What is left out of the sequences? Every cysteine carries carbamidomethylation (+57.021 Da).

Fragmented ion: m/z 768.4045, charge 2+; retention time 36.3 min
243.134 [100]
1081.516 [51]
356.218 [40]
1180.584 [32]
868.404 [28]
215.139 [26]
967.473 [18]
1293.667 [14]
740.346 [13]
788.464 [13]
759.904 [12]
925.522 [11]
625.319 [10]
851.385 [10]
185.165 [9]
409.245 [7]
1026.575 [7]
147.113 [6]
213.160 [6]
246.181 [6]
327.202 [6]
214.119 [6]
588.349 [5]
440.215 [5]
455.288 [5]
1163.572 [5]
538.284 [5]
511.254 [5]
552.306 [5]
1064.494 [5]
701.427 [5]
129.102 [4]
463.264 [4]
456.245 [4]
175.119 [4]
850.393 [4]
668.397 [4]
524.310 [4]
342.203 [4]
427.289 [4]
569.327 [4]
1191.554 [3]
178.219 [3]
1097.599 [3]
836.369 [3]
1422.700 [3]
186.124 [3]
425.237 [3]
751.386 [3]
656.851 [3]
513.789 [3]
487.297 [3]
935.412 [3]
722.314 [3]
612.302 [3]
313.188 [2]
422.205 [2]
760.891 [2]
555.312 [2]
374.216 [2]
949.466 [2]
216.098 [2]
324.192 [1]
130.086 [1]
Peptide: IEIVNVQDSEYVK
Certainty: confident, 99%
Elemental formula: C68H110N16O24
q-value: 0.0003
Observed mass: 1534.794 Da
Termini: one end was not made by the enzyme
Identified fragments: [(129.102, "y1-18"), (130.086, "y1-17"), (147.113, "y1"), (185.165, "IV-28 internal"), (186.124, "VN-28 internal"), (213.160, "IV internal"), (214.119, "VN internal"), (215.139, "a2"), (243.134, "b2"), (246.181, "y2"), (313.188, "VNV internal"), (324.192, "EIV-18 internal"), (327.202, "IVN internal"), (342.203, "EIV internal"), (356.218, "b3"), (409.245, "y3"), (427.289, "a4"), (455.288, "b4"), (456.245, "EIVN internal"), (538.284, "y4"), (552.306, "b5-17"), (569.327, "b5"), (625.319, "y5"), (668.397, "b6"), (740.346, "y6"), (850.393, "y7-18"), (851.385, "y7-17"), (868.404, "y7"), (949.466, "y8-18"), (967.473, "y8"), (1064.494, "y9-17"), (1081.516, "y9"), (1180.584, "y10"), (1293.667, "y11"), (1422.700, "y12")]

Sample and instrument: Sample details: run type: standard; material: synthetic tryptic peptide pool. Fragment spectra were generated by HCD and measured on Orbitrap Fusion ETD. Origin: chemical peptide synthesis.